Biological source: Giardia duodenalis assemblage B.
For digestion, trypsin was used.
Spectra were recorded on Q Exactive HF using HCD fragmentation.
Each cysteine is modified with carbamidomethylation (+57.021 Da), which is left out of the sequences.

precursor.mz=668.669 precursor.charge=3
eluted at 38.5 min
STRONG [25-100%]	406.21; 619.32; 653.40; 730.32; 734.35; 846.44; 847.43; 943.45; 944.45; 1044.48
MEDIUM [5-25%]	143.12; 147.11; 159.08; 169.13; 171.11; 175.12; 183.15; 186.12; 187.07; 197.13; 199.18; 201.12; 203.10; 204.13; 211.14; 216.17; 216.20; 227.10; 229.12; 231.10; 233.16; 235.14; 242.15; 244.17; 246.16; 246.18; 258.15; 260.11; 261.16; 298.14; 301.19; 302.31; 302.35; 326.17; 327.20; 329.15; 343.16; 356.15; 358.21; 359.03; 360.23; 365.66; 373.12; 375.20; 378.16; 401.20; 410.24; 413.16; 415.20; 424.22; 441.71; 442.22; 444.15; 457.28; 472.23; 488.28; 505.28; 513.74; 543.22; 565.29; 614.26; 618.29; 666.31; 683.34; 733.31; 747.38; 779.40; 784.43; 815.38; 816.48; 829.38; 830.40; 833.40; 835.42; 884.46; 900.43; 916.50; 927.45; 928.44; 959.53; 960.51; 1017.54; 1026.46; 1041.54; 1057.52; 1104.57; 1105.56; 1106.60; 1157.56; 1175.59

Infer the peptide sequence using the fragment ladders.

The precursor ion (m/z 668.669, charge 3+) has a neutral mass of 2002.985 Da.

Reading from the C-terminal end, the y series starts at water plus a proton (19.018):
y1 147.11: +128.09 = K
y2 246.18: +99.07 = V
y3 406.21: +160.03 = C(+57.02)
y4 505.28: +99.07 = V
y5 619.32: +114.04 = N
y6 734.35: +115.03 = D
y7 847.43: +113.08 = L/I
y8 960.51: +113.08 = L/I
y9 1017.54: +57.03 = G
y10 1104.57: +87.03 = S
y11 1175.59: +71.02 = A
Intact peptide (MH+) less the final y ion: 828.40 = a gap (residues unknown)

b series, read from the N-terminus, beginning at a proton (1.007):
b2 159.08: +158.07 = a gap consistent with A + S, or G + T
b 730.32: +571.24 = a gap (residues unknown)
b 829.38: +99.06 = V
b 900.43: +71.05 = A
b 1044.48: +144.05 = a gap consistent with G + S
b 1157.56: +113.08 = L/I

So far the sequence reads (158.07 Da)(571.24 Da)VASGLLDNVCVK, with masses in place of the unread parts. Each L may be isoleucine.

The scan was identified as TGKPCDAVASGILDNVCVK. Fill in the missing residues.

158.07 = TG (calculated 158.069)
571.24 = KPC[Carbamidomethyl]DA (calculated 571.242)
Its calculated mass is 2002.982 Da, and the precursor gives 2002.985.

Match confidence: 99%
Fragment matches: y1 (147.11) | y2 (246.18) | y3 (406.21) | y4 (505.28) | y5 (619.32) | y6 (734.35) | y7 (847.43) | y7^2 (424.22) | y8 (960.51) | y9 (1017.54) | y10 (1104.57) | y11 (1175.59) | b2 (159.08) | b7 (730.32) | b7^2 (365.66) | b8 (829.38) | b8^2 (415.20) | b9 (900.43) | b11 (1044.48) | b12 (1157.56) | y7-17 (830.40) | y18-17^2 (943.45) | b9-18^2 (441.71) | b11-18 (1026.46) | b11-18^2 (513.74) | int(AV-28) (143.12) | int(AV) (171.11) | int(GK) (186.12) | int(DA) (187.07) | int(LD-28) (201.12) | int(LD) (229.12) | int(AVA) (242.15) | int(VAS) (258.15) | int(VC) (260.11) | int(DNV) (329.15) | int(LDN) (343.16) | int(PCD) (373.12) | int(PCDA) (444.15) | int(PCDAV) (543.22) | int(PCDAVA) (614.26)